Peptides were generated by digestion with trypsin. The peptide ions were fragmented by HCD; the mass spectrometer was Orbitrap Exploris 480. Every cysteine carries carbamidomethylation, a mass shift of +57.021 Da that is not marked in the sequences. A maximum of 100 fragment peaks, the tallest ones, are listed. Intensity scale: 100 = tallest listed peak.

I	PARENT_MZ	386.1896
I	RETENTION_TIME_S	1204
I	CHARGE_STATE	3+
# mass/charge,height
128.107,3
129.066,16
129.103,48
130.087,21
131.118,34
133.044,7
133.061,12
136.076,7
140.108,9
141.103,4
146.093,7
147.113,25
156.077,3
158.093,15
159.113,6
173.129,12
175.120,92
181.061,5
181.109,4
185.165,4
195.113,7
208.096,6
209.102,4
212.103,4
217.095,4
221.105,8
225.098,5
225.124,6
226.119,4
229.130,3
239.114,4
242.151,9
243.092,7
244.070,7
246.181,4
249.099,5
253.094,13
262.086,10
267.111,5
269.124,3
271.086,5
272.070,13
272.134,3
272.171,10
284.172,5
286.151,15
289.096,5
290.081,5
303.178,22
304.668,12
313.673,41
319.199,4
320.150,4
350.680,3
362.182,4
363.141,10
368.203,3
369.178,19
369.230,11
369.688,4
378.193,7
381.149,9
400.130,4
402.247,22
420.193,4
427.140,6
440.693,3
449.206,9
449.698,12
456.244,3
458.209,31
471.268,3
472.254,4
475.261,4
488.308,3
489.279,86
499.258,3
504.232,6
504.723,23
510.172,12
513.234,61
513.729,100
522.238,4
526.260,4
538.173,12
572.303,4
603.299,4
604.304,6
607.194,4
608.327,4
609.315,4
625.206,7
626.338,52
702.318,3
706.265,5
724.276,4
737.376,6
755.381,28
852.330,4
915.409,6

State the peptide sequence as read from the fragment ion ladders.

Taking the precursor at m/z 386.1896 with its charge of 3+, we get a neutral mass of 1155.547 Da.

Start at 19.018 (water plus a proton) and follow the y series from the C-terminus:
y1 175.120: +156.102 = R
y2 303.178: +128.058 = Q
y3 402.247: +99.069 = V
y4 489.279: +87.032 = S
y5 626.338: +137.059 = H
y6 755.381: +129.043 = E
y7 915.409: +160.028 = C(+57.02)
From the final y ion to the full peptide (MH+): 241.15 = perhaps L/I + Q (order unknown)

Result: <gap 241.15>CEHSVQR, incomplete where a mass is shown.

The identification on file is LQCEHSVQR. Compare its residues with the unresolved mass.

LQ accounts for the 241.15 gap (calc. 241.143).
Total: 1155.545 Da calculated, 1155.547 Da from the precursor.

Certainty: confident, 99%
Annotation:
| m/z | ion |
|---|---|
| 133.04 | imm(C(cam)) |
| 158.09 | y1-17 |
| 175.12 | y1 |
| 225.10 | internal-HS |
| 225.12 | b2-17 |
| 239.11 | internal-EH-28 |
| 242.15 | b2 |
| 249.10 | internal-EH-18 |
| 262.09 | internal-CE-28 |
| 267.11 | internal-EH |
| 272.07 | internal-CE-18 |
| 286.15 | y2-17 |
| 289.10 | internal-QC |
| 290.08 | internal-CE |
| 303.18 | y2 |
| 304.67 | y5-18^2 |
| 313.67 | y5^2 |
| 378.19 | y6^2 |
| 402.25 | y3 |
| 427.14 | internal-CEH |
| 449.21 | y7-18^2 |
| 449.70 | y7-17^2 |
| 458.21 | y7^2 |
| 471.27 | y4-18 |
| 472.25 | y4-17 |
| 489.28 | y4 |
| 513.23 | y8-18^2 |
| 513.73 | y8-17^2 |
| 522.24 | y8^2 |
| 608.33 | y5-18 |
| 609.32 | y5-17 |
| 626.34 | y5 |
| 737.38 | y6-18 |
| 755.38 | y6 |
| 915.41 | y7 |